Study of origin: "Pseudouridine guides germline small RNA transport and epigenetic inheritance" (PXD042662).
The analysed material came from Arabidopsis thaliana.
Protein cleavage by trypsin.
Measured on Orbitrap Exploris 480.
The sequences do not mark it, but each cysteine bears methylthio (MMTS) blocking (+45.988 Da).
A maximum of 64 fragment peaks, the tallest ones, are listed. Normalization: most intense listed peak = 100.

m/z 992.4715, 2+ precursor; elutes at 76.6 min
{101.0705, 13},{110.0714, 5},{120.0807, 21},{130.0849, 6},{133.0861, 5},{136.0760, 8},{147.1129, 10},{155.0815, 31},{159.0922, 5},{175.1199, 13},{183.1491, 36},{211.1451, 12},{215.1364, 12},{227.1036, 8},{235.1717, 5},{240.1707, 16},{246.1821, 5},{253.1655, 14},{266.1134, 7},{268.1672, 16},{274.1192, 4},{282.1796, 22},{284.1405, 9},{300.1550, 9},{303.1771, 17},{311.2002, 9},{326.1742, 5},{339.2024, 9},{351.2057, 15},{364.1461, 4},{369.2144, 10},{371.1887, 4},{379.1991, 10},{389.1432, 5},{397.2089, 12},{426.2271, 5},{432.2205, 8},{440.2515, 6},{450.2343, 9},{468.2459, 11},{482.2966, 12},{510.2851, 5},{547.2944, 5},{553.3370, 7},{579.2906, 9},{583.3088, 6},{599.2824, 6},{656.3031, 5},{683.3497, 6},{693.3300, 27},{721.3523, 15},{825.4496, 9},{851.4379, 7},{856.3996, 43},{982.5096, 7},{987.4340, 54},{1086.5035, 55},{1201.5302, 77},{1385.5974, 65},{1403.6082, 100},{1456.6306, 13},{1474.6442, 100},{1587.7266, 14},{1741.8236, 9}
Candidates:
* LEGPIAW(ox)DVMYNFEQR - 0.99
Modified residues: oxidation on W7 | Calculated mass: 1982.9196 Da | Error: +4.4 ppm | Share of listed intensity explained: 77% | Measured neutral mass: 1982.928 Da
Identified fragments:
m/z 1474.6442: y11
m/z 1403.6082: y10
m/z 1201.5302: y9
m/z 1385.5974: y10-H2O
m/z 1086.5035: y8
m/z 987.4340: y7
m/z 856.3996: y6
m/z 183.1491: int. PI-CO
m/z 155.0815: int. GP
m/z 693.3300: y5
m/z 282.1796: int. PIA
m/z 120.0807: F immonium
m/z 303.1771: y2
m/z 268.1672: int. GPI
m/z 1587.7266: y12
m/z 175.1199: y1
m/z 1456.6306: y11-H2O
m/z 101.0705: Q immonium
m/z 211.1451: int. PI
m/z 397.2089: b4
m/z 215.1364: a2
m/z 369.2144: a4
m/z 379.1991: b4-H2O
m/z 300.1550: b3
m/z 579.2906: y4
m/z 339.2024: int. GPIA
m/z 136.0760: Y immonium
m/z 432.2205: y3
m/z 599.2824: int. PIAW(ox)D
m/z 389.1432: int. AW(ox)D
m/z 159.0922: W immonium
m/z 274.1192: int. AW(ox)